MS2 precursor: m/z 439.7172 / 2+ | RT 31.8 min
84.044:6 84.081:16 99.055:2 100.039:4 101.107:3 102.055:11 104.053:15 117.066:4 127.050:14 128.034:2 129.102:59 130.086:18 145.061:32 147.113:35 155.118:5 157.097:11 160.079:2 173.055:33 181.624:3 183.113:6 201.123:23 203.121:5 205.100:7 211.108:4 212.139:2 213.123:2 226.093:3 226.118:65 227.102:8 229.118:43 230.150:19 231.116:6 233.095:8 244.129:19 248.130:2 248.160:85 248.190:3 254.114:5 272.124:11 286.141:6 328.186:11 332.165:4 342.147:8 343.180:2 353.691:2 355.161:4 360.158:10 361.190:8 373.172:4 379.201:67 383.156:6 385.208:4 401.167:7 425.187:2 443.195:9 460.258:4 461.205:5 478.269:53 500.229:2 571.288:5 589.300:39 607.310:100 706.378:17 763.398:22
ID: N(deam)GVEVMTK (confident, 99%)
Modified residues: deamidation on N1
Chemical formula: C36H63N9O14S
Theoretical neutral mass: 877.4215 Da
Error: -1.9 ppm
Intensity explained: 85%
Protein match: Probable ribose-5-phosphate isomerase 3, chloroplastic (RPI3, Q9S726)
Stretches of unproven order: none
Peak identities:
ion	m/z
immonium E-H2O	84.04
immonium K-NH3	84.08
immonium K	101.11
immonium E	102.06
immonium M	104.05
y1-H2O	129.10
y1-NH3	130.09
a2	145.06
y1	147.11
int(GV)	157.10
b2	173.06
int(VE-CO)	201.12
int(VM-CO)	203.12
int(MT-CO)	205.10
int(VE-H2O)	211.11
int(VE)	229.12
y2-H2O	230.15
int(VM)	231.12
int(MT)	233.10
a3	244.13
y2	248.16
b3-H2O	254.11
b3	272.12
int(GVE)	286.14
int(VEV)	328.19
int(VMT)	332.17
int(EVM-H2O)	342.15
y6++	353.69
int(EVM)	360.16
y3-H2O	361.19
a4	373.17
y3	379.20
b4-H2O	383.16
int(GVEV)	385.21
b4	401.17
y4-H2O	460.26
int(EVMT)	461.21
y4	478.27
b5	500.23
y5-H2O	589.30
y5	607.31
y6	706.38
y7	763.40

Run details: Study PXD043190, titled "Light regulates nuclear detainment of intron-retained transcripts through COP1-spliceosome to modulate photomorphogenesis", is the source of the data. Source organism: Arabidopsis thaliana. Conditions of this sample: genotype: DCS3 overexpression (HA tag); treatment: immunoprecipitation bait DCS3 (HA tag). Protease used: trypsin. Instrument: Orbitrap Fusion, HCD.